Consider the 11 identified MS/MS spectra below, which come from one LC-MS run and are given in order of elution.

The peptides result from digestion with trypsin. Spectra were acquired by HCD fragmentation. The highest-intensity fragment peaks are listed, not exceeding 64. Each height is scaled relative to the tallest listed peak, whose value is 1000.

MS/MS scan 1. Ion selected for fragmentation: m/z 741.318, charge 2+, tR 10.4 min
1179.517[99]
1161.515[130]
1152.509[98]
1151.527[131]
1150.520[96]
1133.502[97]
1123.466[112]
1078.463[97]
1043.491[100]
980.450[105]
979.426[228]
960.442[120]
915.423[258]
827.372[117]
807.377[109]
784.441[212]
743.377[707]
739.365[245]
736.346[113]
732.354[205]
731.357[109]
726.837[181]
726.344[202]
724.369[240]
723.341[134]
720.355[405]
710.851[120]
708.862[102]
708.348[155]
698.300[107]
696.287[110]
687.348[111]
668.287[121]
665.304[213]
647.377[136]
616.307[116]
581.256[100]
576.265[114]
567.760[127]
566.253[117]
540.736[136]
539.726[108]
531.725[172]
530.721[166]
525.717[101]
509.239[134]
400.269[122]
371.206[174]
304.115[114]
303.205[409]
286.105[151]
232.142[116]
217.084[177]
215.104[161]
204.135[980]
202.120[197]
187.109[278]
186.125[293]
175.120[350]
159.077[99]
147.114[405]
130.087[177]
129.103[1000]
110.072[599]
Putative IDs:
- SESAQGDAAASAM[Oxidation]GGR	strong
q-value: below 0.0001 | Observed mass: 1480.621 Da
Identified fragments:
ion	m/z
y1	175.12
b2	217.08
y2	232.14
b3-H2O	286.11
b3	304.12
y6-H2O	576.27
y13-NH3²⁺	581.26
y7	665.30
y8	736.35
y9-CH4SO	743.38
y9	807.38
y11	979.43
y12-CH4SO	1043.49
y13-NH3	1161.52
Likely co-fragmented peptide: MSGGDHIHSGTVVGK (2+), giving y1 147.11, y2 204.14, y3 303.21, y7 647.38, b7 698.30, b12 1179.52

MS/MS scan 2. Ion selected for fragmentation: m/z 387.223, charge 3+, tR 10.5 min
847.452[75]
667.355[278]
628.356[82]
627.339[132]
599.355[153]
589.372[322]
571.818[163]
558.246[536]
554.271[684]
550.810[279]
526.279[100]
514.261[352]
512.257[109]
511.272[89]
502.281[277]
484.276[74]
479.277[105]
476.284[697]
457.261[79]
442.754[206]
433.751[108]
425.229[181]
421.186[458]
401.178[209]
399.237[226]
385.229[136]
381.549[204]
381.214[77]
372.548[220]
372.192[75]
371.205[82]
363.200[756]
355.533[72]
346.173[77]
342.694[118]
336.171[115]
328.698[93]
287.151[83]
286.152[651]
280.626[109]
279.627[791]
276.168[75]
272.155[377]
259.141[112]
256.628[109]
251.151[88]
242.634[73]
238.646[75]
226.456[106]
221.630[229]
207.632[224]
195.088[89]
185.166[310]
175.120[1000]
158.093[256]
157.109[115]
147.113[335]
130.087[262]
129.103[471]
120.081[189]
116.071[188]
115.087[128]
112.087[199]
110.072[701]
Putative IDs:
- RREEILSTR	very strong
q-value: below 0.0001 | Observed mass: 1158.647 Da
Identified fragments:
ion	m/z
imm R-NH3	112.09
b2²⁺	157.11
y1-NH3	158.09
y1	175.12
b3²⁺	221.63
y4²⁺	238.65
y2-NH3	259.14
y2	276.17
b4²⁺	286.15
b5²⁺	342.69
y3-NH3	346.17
y3	363.20
prec-NH3³⁺	381.55
b6²⁺	399.24
b3-NH3	425.23
b7-H2O²⁺	433.75
b7²⁺	442.75
y4	476.28
b8-H2O²⁺	484.28
y8²⁺	502.28
b4-NH3	554.27
y5	589.37
b5-NH3	667.36
y7	847.45

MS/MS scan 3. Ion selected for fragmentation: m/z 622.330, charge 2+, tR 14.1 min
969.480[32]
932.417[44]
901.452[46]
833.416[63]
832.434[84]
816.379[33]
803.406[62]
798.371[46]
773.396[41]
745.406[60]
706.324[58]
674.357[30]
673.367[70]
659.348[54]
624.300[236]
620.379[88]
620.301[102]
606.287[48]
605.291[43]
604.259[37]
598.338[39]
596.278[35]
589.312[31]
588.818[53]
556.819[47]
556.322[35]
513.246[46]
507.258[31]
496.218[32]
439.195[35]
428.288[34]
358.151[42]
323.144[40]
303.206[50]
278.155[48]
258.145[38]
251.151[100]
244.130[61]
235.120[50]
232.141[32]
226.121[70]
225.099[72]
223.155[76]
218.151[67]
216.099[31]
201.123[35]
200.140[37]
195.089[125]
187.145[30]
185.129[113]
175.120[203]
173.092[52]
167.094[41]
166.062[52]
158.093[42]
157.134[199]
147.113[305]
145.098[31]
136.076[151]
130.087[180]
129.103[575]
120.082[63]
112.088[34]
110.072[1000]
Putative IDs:
- KDNEEVTPIAK	strong
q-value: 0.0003 | Observed mass: 1242.645 Da
Identified fragments:
ion	m/z
y1-H2O	129.10
y1-NH3	130.09
y1	147.11
y2-H2O	200.14
y2-NH3	201.12
y2	218.15
b2-H2O	226.12
b2	244.13
y4	428.29
b7-H2O	798.37
b7	816.38

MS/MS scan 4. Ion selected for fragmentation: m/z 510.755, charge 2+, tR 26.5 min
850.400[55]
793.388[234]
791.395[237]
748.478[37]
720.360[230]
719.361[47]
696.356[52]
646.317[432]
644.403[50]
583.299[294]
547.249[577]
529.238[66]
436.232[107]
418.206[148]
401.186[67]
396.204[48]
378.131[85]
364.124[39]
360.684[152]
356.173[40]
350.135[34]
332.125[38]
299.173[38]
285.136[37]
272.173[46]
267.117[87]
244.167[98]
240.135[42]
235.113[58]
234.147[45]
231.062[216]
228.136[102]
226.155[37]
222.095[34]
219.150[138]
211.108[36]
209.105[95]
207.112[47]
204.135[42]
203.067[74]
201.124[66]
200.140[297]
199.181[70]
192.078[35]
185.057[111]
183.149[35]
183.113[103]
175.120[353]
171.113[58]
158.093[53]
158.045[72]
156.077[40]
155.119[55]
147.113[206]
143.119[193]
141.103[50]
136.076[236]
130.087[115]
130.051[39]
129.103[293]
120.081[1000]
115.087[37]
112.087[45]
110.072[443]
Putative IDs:
- GLMEQDLSK	strong
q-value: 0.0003 | Observed mass: 1019.495 Da
Identified fragments:
ion	m/z
y1-H2O	129.10
y1-NH3	130.09
a2	143.12
y1	147.11
b2	171.11
y2	234.15
y6	719.36
y7	850.40

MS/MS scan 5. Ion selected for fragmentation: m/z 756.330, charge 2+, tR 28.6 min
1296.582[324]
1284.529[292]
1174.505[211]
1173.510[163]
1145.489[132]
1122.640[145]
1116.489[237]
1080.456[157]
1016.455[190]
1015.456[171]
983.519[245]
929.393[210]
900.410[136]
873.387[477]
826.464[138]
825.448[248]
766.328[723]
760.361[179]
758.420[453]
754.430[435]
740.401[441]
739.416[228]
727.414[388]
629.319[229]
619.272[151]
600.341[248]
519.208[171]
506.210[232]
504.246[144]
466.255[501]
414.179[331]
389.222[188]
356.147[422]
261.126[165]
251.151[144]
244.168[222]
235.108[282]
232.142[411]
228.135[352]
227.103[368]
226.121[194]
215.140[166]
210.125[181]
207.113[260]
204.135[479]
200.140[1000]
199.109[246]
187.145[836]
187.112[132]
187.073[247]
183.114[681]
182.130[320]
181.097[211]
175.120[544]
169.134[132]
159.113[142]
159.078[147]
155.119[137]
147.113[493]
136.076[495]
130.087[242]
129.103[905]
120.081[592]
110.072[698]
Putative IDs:
- QVPEEYPYKDDE	strong
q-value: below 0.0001 | Observed mass: 1510.645 Da
Identified fragments:
ion	m/z
imm Y	136.08
a2	200.14
b2-H2O	210.13
b2	228.14
y4	506.21
y6	766.33
y7	929.39
y10	1284.53

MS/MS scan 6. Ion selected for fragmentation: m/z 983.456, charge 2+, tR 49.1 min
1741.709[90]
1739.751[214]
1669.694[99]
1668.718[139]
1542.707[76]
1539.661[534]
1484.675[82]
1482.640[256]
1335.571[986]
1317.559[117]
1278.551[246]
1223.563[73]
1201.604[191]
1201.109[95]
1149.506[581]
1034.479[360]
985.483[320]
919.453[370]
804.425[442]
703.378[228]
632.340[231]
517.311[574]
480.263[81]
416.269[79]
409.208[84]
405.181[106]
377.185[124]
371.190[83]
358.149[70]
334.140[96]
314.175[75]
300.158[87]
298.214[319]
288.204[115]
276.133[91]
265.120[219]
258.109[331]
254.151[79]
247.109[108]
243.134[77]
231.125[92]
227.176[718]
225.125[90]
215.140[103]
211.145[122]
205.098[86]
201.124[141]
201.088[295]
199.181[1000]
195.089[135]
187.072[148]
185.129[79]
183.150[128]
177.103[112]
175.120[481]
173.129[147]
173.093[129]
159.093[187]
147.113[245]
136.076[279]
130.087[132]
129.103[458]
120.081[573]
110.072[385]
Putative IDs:
- LIAEGFGEDDDTADTQLR	very strong
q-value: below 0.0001 | Observed mass: 1964.897 Da
Identified fragments:
ion	m/z
imm F	120.08
int(TA)	173.09
y1	175.12
int(GF-CO)	177.10
int(IA)	185.13
int(EG)	187.07
a2	199.18
int(AE)	201.09
int(GF)	205.10
b2	227.18
int(AEG)	258.11
y2	288.20
b3	298.21
int(IAE)	314.18
int(EGF)	334.14
int(AEGF)	405.18
y4	517.31
y5	632.34
y6	703.38
y7	804.43
y8	919.45
y9	1034.48
y10	1149.51
y11	1278.55
y12-H2O	1317.56
y12	1335.57
y13	1482.64
y14	1539.66
y15	1668.72
y16	1739.75

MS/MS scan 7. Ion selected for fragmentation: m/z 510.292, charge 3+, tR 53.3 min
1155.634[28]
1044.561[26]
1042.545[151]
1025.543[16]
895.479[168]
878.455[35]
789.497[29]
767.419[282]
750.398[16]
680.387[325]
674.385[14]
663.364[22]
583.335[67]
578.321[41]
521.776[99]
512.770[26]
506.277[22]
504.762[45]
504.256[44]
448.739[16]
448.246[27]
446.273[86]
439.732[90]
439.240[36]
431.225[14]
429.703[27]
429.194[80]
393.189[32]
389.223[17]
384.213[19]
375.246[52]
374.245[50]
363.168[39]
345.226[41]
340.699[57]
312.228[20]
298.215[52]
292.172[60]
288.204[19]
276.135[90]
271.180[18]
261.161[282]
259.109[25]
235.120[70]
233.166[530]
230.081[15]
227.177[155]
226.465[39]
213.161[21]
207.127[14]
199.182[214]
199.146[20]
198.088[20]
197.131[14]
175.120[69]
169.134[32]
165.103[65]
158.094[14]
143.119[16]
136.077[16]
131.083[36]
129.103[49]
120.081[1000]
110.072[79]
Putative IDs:
- FLLLFQSPHASLR	very strong
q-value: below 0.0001 | Observed mass: 1527.854 Da
Identified fragments:
ion	m/z
imm H	110.07
imm F	120.08
y1-NH3	158.09
y1	175.12
int(LL-CO)	199.18
int(PH-CO)	207.13
int(LL)	227.18
a2	233.17
int(PH)	235.12
b2	261.16
y2-NH3	271.18
int(FQ)	276.14
y2	288.20
y5²⁺	292.17
y6²⁺	340.70
int(FQS)	363.17
b3	374.25
y7²⁺	384.21
int(LFQ)	389.22
int(SPHA)	393.19
y8-H2O²⁺	439.24
y8-NH3²⁺	439.73
y4	446.27
y8²⁺	448.25
int(PHASL)	506.28
y9-H2O²⁺	512.77
y9²⁺	521.78
y10²⁺	578.32
y5	583.34
y6-NH3	663.36
y6	680.39
y7-NH3	750.40
y7	767.42
y8-NH3	878.46
y8	895.48
y9	1042.55
y10	1155.63

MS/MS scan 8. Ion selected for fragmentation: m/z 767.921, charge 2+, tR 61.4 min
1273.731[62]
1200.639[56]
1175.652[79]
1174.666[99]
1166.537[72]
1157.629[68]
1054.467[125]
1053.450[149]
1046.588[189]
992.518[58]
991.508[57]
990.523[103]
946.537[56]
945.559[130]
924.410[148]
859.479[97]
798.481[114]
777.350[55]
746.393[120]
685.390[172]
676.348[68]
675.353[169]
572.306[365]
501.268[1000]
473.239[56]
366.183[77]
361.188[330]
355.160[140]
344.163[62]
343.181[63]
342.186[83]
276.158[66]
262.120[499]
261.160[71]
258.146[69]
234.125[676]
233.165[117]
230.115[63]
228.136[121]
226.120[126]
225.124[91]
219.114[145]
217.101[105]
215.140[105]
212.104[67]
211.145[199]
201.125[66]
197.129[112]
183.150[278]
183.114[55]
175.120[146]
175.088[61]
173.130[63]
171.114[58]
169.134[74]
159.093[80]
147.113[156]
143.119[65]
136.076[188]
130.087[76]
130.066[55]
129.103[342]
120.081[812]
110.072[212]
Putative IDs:
- NFVQTFLLAPQEK	strong
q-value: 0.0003 | Observed mass: 1533.827 Da
Identified fragments:
ion	m/z
imm F	120.08
y1-H2O	129.10
y1-NH3	130.09
y1	147.11
int(QT-H2O)	212.10
int(PQ)	226.12
int(VQ)	228.14
int(QT)	230.12
int(FL-CO)	233.17
a2	234.13
y2-H2O	258.15
int(FL)	261.16
b2	262.12
y2	276.16
b3-H2O	343.18
b3-NH3	344.16
int(PQE)	355.16
b3	361.19
y4	501.27
y5	572.31
y6	685.39
y7	798.48
y8	945.56
y9	1046.59
y10-NH3	1157.63
y10	1174.67
y11	1273.73

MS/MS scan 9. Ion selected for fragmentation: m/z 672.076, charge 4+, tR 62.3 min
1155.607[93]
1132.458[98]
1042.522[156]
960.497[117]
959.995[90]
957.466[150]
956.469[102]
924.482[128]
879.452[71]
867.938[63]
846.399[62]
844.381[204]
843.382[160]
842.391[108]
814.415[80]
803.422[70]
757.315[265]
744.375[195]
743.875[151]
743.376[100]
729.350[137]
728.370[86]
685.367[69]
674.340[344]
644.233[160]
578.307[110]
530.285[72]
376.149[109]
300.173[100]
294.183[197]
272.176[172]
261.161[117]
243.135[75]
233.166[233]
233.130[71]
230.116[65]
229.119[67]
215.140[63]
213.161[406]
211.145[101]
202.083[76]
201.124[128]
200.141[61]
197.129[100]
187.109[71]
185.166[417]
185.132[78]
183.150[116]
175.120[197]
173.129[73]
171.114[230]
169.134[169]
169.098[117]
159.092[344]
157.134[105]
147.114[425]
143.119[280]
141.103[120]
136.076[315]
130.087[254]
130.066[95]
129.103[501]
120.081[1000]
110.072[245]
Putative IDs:
- FDEHDIPYDVLWLDIEHTDGKK	strong
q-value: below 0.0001 | Observed mass: 2684.275 Da
Identified fragments:
ion	m/z
imm H	110.07
imm F	120.08
y1-H2O	129.10
y1-NH3	130.09
imm Y	136.08
y1	147.11
imm W	159.09
int(PYD)	376.15
y10²⁺	578.31
b5	644.23
y6	685.37
b6	757.32
y7	814.42
y9	1042.52
b9	1132.46
y10	1155.61

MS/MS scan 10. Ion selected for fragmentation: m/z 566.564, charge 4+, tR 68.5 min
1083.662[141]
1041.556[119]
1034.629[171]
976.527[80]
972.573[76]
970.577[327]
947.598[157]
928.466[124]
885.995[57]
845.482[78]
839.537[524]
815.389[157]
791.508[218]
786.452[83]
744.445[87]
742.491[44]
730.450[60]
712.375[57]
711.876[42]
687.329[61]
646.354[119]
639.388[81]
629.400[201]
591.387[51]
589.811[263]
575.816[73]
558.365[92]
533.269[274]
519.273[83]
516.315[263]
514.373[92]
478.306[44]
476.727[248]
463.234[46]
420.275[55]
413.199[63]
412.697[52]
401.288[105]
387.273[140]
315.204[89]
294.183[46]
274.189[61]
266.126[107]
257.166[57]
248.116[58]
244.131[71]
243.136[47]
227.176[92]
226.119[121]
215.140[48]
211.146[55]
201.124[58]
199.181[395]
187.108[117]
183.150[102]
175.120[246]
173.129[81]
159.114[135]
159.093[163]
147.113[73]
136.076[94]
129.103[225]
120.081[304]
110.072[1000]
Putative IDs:
- IIGAHFFSPAHVM[Oxidation]PLLEIVR	very strong
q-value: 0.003 | Observed mass: 2262.227 Da
Identified fragments:
ion	m/z
imm H	110.07
imm F	120.08
y1	175.12
int(PL-CO)	183.15
a2	199.18
int(PL)	211.15
int(LE-CO)	215.14
b2	227.18
int(LE)	243.14
int(GAH)	266.13
y2	274.19
y5²⁺	315.20
y3	387.27
y7²⁺	420.28
y4	516.32
b11²⁺	589.81
y5	629.40
y6	742.49
y7	839.54
b10	1041.56
Likely co-fragmented peptide: VSGVSLLALFK (2+), giving y1 147.11, b2 187.11, b3 244.13, y2 294.18, y4 478.31, y5 591.39, y7 791.51, y9 947.60, y10 1034.63

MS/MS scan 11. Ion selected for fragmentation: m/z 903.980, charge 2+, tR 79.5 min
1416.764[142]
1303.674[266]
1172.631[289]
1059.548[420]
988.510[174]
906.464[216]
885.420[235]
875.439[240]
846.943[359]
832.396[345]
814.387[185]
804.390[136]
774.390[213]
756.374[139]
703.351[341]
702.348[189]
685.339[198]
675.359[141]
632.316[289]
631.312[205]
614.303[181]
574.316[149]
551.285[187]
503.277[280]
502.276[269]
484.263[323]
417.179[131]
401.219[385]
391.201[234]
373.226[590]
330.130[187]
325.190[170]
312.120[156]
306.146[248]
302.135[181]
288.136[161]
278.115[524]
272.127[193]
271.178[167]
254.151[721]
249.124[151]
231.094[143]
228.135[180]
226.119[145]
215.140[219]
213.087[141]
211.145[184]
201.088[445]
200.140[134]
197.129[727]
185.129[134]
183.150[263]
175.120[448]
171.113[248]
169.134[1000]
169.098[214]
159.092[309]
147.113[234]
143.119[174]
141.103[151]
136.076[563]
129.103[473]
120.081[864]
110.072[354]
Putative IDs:
- YNILMIADEIQSGLAR	strong
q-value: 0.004 | Observed mass: 1805.945 Da
Identified fragments:
ion	m/z
imm Y	136.08
y1	175.12
b2	278.12
b3	391.20
y9	988.51
y10	1059.55
y11	1172.63
y12	1303.67
y13	1416.76